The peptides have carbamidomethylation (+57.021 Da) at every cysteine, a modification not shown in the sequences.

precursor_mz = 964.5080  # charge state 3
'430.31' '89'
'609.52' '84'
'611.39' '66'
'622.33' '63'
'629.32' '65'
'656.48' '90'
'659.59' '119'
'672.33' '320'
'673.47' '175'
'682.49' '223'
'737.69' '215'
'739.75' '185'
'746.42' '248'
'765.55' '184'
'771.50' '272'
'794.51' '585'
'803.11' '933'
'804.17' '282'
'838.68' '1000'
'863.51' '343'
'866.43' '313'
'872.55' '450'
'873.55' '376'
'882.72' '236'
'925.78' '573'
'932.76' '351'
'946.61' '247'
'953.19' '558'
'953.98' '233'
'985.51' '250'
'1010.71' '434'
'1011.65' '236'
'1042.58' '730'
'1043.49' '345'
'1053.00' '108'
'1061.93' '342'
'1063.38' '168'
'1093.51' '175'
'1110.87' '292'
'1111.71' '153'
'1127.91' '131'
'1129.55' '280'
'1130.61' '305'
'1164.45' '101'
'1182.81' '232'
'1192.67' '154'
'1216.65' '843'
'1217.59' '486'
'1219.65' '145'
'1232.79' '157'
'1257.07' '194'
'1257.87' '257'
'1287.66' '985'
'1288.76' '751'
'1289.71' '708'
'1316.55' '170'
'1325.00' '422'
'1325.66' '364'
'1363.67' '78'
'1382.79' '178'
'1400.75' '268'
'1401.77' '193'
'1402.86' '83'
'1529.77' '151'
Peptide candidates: {"KNHEEEVKGLQAQIASSGLTVE(me)VDAPK": "70%", "KNHEEEVKGLQAQIASSGLTVEVD(me)APK": "15%", "something else": "15%"}
The doubt is over which residue is modified.
From protein: Keratin, type I cytoskeletal 18 (KRT18, P05783)
Protein positions: 215-241
Neutral mass: 2890.502 Da
Fragment annotation under the best match: y4+ at 430.31, y6+ at 672.33, y7+ at 771.50, y8+ at 872.55, y9+ at 985.51, y10+ at 1042.58, y11+ at 1129.55, y12+ at 1216.65, y13+ at 1287.66, y14+ at 1400.75, y21++ at 1063.38, y22++ at 1127.91, y24++ at 1257.07, y25++ at 1325.66, b7+ at 866.43, b12+ at 1363.67, b12++ at 682.49, b13++ at 746.42, b14++ at 803.11, b15++ at 838.68, b17++ at 925.78, b19++ at 1010.71, b21++ at 1110.87, y6+ isotope at 673.47, y10+ isotope at 1043.49, y12+ isotope at 1217.59, y13+ isotope at 1288.76, y14+ isotope at 1401.77

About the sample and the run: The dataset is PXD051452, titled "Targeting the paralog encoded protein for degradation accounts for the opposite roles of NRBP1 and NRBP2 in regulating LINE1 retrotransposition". The sample was sourced from Homo sapiens. The protease used was trypsin. Low-resolution MS/MS; allow 0.5 m/z on fragment masses.